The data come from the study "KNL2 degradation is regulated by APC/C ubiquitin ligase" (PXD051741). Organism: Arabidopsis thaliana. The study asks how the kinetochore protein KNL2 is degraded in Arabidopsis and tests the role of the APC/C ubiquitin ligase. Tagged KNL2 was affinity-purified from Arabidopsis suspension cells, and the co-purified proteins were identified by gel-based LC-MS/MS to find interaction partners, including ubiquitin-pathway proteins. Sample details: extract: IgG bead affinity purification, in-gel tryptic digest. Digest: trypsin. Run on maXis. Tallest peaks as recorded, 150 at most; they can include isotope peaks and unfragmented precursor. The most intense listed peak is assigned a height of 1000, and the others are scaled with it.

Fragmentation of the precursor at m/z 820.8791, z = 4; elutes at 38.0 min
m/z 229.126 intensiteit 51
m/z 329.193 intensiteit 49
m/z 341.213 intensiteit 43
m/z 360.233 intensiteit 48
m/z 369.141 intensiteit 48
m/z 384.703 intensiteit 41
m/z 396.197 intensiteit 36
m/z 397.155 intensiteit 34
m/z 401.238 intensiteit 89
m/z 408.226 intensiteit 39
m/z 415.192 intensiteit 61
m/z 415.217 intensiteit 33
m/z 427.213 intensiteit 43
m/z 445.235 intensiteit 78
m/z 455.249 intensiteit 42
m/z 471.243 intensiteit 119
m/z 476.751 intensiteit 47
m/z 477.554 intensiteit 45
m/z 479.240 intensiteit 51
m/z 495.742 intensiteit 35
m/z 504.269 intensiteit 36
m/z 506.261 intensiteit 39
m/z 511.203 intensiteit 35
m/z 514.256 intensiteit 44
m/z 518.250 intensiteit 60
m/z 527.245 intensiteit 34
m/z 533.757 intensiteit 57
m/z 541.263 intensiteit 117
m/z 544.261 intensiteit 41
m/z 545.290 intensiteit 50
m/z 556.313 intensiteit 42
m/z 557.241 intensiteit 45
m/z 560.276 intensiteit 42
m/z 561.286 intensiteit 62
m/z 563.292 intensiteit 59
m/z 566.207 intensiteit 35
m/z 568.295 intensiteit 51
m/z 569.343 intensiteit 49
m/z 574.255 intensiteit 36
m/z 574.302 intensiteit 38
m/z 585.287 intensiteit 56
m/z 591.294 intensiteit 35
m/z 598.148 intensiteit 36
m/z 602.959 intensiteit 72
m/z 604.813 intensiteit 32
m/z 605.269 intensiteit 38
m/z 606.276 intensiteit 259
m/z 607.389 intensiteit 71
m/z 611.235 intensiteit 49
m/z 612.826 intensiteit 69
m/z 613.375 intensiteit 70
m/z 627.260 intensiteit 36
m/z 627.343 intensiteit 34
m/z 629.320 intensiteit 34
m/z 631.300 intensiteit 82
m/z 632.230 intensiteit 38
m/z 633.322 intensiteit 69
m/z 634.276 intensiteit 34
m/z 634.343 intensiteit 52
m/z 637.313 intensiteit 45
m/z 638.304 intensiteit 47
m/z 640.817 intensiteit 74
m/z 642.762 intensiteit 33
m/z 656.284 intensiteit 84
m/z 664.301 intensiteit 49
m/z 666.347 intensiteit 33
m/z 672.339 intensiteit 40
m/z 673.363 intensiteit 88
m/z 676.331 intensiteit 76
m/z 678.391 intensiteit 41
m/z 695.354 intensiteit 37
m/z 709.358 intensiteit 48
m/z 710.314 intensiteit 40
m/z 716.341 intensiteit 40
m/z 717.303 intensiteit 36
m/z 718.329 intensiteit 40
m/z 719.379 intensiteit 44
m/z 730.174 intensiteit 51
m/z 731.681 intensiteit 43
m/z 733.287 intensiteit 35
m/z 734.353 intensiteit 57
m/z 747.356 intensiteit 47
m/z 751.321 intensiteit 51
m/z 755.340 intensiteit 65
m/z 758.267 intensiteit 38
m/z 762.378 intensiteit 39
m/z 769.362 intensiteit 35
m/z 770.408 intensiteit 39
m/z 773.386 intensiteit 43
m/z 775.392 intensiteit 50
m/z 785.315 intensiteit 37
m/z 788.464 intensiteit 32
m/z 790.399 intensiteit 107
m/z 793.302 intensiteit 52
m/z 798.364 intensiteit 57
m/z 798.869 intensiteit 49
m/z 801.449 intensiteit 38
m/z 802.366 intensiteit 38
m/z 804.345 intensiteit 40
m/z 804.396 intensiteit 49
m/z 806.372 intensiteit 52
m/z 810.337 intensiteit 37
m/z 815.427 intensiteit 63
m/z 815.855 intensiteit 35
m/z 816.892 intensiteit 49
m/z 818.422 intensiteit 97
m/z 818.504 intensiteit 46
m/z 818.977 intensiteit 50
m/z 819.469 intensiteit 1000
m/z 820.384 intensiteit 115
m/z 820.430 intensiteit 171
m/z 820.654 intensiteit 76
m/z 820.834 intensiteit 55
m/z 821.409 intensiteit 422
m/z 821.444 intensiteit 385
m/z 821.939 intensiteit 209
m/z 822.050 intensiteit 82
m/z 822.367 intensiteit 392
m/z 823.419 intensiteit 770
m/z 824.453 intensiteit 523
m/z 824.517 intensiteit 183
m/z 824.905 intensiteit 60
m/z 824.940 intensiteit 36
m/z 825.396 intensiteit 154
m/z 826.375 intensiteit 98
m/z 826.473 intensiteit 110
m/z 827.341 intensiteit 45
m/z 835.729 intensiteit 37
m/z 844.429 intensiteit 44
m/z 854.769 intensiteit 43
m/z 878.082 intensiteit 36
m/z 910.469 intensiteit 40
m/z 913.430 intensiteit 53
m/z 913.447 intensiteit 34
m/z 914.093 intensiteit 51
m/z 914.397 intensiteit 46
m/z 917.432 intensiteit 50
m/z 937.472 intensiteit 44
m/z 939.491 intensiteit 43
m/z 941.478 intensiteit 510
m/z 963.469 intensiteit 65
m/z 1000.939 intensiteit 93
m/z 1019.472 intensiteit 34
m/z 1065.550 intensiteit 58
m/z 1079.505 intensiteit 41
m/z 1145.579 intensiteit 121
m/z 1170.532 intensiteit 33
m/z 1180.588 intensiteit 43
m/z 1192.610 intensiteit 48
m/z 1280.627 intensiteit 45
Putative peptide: VREELYFQNYM[+15.9949]NDPNAPGGQPATQQSGPR
Chance of being right: 90%
Not ruled out: none
Formula: C140H210N42O48S
Mass error: -4.0 ppm
Bonds covered: 13 of 28
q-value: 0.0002
Peak labels: 329.193 y3, 471.243 y9^2+, 514.256 b4, 527.245 y5-17, 627.343 b5, 640.817 y13^2+, 672.339 y6, 676.331 y14^2+, 773.386 y7, 790.399 b6, 802.366 b12^2+, 844.429 y8, 937.472 b7, 941.478 y9, 1000.939 b16^2+, 1065.550 b8, 1170.532 b20^2+, 1280.627 y13